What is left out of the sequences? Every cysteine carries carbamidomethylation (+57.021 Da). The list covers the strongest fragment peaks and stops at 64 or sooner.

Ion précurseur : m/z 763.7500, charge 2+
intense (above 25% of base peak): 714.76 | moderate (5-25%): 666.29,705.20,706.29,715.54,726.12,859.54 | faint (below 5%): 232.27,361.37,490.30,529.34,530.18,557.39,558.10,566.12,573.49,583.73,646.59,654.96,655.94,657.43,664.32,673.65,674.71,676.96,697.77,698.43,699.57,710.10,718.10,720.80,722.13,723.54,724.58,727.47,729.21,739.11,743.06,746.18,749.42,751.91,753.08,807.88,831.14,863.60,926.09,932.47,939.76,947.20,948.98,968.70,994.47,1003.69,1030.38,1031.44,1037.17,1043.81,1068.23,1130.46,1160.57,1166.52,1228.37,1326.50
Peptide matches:
1) SLS(+79.97)ES(+79.97)EDEEEGR (prob. 0.70)
2) S(+79.97)LSES(+79.97)EDEEEGR (prob. 0.30)
Positional isomers that this scan does not fully resolve.
Protein match: CAX-interacting protein 4 (CXIP4, Q84Y18)
Fragment assignments (best match): y3 = 361.37 | b5-98 = 566.12 | parent-98^2 = 714.76 | y8 = 1030.38 | b8 = 1037.17 | b9-98 = 1068.23 | y10-98 = 1228.37

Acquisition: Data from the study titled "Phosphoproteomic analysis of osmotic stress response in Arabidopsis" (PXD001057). Material from Arabidopsis thaliana was analysed. Measured on LTQ Orbitrap. Fragment masses are of low resolution, good to about 0.5 m/z.